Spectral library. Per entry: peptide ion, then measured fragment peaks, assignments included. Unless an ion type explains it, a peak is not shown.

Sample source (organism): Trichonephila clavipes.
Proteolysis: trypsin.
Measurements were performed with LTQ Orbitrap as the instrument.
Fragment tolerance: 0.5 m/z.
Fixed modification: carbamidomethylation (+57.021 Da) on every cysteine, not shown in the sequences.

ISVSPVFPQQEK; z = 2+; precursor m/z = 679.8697
282.18   372 "b3-H2O"
369.13   632 "b4-H2O"
387.27   1010 "b4"
486.76   2000 "y8^2"
530.39   2073 "y9^2"
532.16   119 "y4"
565.45   554 "b6-H2O"
570.96   264 "y10-H2O^2"
579.73   1437 "y10^2"
583.21   854 "b6"
623.25   369 "y11^2"
629.44   5273 "y5"
630.45   176 "y5 M+1"
670.94   1444 "precursor-H2O^2"
712.27   1171 "b7-H2O"
730.35   1129 "b7"
776.32   2737 "y6"
777.41   161 "y6 M+1"
875.57   398 "y7"
972.49   10000 "y8"
973.56   501 "y8 M+1"
1059.43   3333 "y9"
1060.59   241 "y9 M+1"
1083.33   421 "b10"
1158.52   295 "y10"
1212.35   453 "b11"
Est. probability: 0.99

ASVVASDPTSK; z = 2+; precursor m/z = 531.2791
234.28   226 "y2"
239.98   1398 "b3-H2O"
258.02   1110 "b3"
339.05   851 "b4-H2O"
357.18   1820 "b4"
400.23   453 "a5"
428.22   3115 "b5"
432.33   1610 "y4"
452.34   1450 "y9^2"
497.22   773 "b6-H2O"
515.17   1492 "b6"
522.36   2712 "precursor-H2O^2"
547.33   2620 "y5"
612.15   255 "b7-H2O"
617.36   1248 "y6-NH3"
630.12   1118 "b7"
634.43   7568 "y6"
687.26   361 "y7-H2O"
688.34   895 "y7-NH3"
705.38   10000 "y7"
804.41   6357 "y8"
828.35   511 "b9"
885.31   227 "y9-H2O"
903.53   524 "y9"
915.42   616 "b10"
Est. probability: 0.99